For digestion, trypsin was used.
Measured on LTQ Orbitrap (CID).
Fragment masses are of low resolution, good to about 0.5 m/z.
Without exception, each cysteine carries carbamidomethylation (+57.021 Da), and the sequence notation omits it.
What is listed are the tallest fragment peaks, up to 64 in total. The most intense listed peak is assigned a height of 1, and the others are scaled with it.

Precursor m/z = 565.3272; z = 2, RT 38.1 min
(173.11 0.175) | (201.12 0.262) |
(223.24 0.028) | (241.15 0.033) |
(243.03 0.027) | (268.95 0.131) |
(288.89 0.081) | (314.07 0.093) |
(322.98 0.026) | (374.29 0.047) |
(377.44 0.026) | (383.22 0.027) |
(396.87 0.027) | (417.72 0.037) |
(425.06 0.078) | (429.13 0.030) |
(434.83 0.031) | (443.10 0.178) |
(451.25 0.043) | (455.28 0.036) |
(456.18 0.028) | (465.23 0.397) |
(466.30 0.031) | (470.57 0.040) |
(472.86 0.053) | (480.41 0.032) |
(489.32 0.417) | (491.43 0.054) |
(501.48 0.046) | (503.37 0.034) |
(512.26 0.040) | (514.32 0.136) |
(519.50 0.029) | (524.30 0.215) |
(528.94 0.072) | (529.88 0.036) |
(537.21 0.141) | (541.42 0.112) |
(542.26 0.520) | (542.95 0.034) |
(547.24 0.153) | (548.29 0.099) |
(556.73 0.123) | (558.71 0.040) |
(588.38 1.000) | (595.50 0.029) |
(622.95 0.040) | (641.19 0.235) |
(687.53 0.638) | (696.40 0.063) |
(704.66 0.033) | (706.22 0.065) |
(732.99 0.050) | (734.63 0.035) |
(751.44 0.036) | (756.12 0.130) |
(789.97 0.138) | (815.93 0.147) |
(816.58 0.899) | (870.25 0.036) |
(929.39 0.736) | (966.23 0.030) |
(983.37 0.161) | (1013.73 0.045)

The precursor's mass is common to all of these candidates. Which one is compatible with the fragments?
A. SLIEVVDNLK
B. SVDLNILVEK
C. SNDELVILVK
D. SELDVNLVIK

Answer A: SLIEVVDNLK.

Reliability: 99%
Peaks accounted for: 374.29 [y3] | 489.32 [y4] | 588.38 [y5] | 687.53 [y6] | 816.58 [y7] | 929.39 [y8] | 465.23 [y8++] | 201.12 [b2] | 314.07 [b3] | 443.10 [b4] | 542.26 [b5] | 641.19 [b6] | 756.12 [b7] | 870.25 [b8] | 983.37 [b9] | 243.03 [y2-NH3] | 425.06 [b4-H2O] | 524.30 [b5-H2O] | 173.11 [a2] | 514.32 [a5]